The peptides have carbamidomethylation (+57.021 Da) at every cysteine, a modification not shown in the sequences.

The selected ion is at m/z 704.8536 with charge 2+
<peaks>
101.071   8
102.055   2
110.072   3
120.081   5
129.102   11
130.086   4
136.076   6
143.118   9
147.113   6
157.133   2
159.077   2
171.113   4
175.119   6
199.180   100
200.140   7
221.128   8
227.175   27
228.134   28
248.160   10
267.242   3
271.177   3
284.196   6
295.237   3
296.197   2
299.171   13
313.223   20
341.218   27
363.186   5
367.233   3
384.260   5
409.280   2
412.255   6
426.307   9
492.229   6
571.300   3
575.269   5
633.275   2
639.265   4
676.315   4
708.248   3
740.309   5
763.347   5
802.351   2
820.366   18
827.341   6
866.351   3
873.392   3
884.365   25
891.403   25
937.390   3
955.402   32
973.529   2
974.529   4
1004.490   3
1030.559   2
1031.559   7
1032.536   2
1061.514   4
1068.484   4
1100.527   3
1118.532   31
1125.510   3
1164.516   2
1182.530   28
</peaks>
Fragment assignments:
* 147.113 = y1 +K
* 248.160 = y2 +T
* 363.186 = y3 +D
* 492.229 = y4 +E
* 639.265 = y5 +M(+15.99)
* 740.309 = y6 +T
* 827.341 = y7 +S
* 884.365 = y8 +G
* 955.402 = y9 +A
* 1068.484 = y10 +I
* 1125.510 = y11 +G
* 1182.530 = y12 +G
* 227.175 = b2 +II
* 284.196 = b3 +G
* 341.218 = b4 +G
* 129.102 = y1-18
* 130.086 = y1-17
* 575.269 = y5-64
* 676.315 = y6-64
* 763.347 = y7-64
* 820.366 = y8-64
* 866.351 = y8-18
* 891.403 = y9-64
* 937.390 = y9-18
* 1004.490 = y10-64
* 1061.514 = y11-64
* 1118.532 = y12-64
* 1164.516 = y12-18
* 199.180 = a2
* 313.223 = a4
* 143.118 = int IG-28
* 171.113 = int IG
* 228.134 = int IGG
* 299.171 = int GGIA
* 102.055 = immonium E
Rank 1: IIGGIAGSTM(+15.99)EDTK (firm)
Modified residues: oxidation on M10; Error: +0.8 ppm; Backbone bonds with an ion: 12 of 13; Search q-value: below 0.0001; Taxon: Phaeodactylum tricornutum; Order taken from the database: none

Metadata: The sample was prepared from Phaeodactylum tricornutum. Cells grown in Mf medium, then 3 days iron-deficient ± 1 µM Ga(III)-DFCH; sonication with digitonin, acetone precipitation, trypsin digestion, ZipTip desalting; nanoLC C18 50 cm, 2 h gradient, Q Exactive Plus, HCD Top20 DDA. Sample details: material: cells. Protease for the digest: trypsin. The peptides were measured on Q Exactive Plus.